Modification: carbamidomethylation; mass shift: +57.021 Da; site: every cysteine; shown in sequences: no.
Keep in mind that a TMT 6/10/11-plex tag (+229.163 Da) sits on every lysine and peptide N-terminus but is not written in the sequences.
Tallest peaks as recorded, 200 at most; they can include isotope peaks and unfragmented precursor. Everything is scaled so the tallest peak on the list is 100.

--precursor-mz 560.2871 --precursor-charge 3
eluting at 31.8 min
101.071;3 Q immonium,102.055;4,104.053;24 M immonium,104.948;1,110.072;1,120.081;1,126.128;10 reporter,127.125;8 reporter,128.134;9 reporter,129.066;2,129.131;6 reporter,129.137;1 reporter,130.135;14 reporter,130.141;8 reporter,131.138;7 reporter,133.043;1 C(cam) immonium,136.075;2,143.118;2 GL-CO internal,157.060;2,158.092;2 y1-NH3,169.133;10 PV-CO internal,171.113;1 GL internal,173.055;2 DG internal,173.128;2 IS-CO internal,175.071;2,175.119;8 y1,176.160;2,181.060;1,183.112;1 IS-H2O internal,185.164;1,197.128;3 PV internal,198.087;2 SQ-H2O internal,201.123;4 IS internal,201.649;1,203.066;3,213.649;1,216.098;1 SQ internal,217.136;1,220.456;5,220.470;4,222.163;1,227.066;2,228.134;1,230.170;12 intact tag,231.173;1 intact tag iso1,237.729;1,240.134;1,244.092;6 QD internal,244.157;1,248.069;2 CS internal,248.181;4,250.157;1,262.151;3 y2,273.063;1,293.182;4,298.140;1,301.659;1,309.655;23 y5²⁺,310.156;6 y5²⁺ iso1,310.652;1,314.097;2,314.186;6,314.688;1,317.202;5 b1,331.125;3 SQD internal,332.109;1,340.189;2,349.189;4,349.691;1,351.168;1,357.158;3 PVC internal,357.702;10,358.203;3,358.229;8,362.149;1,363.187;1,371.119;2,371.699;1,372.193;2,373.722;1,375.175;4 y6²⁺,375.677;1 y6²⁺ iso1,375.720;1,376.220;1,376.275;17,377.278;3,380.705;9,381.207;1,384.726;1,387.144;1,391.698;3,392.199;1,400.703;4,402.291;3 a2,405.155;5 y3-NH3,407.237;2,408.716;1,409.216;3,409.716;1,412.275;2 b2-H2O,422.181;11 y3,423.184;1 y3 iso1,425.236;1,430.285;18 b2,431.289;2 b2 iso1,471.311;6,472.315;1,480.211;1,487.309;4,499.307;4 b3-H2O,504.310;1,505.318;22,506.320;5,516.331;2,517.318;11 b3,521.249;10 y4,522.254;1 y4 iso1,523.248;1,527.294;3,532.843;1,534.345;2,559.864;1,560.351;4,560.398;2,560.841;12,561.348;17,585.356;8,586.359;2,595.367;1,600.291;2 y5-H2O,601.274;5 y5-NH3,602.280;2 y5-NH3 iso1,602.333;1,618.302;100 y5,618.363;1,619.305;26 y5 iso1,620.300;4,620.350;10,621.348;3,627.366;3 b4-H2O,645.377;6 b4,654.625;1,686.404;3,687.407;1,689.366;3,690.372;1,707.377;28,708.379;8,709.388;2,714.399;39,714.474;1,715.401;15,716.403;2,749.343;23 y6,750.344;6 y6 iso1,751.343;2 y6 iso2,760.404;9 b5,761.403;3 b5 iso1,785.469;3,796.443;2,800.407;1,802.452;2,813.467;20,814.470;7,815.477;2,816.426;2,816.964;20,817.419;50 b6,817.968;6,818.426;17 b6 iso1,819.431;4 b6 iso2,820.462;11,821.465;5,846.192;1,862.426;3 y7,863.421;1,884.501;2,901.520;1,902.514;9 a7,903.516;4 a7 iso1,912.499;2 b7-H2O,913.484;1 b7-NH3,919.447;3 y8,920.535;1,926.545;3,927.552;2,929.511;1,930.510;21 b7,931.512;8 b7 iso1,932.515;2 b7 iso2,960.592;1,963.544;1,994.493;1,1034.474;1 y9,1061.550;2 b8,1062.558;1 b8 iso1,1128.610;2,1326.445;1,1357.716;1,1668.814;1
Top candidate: SISQDGLMPVCSR [0.99]
Chemical formula: C66[13C]4H120N19[15N]O23S2
Calculated monoisotopic mass: 1677.8381 Da
Mass error: +0.8 ppm
Matched intensity: 55%
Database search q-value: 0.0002
Measured neutral mass: 1677.839 Da
Residues whose order the peaks leave open: none

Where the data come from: The sample under study is from Oceanidesulfovibrio marinus. Recorded for this sample: run type: fraction series; strain: CS1; material: cells. Cleavage enzyme: trypsin. Setup: Q Exactive Plus, HCD.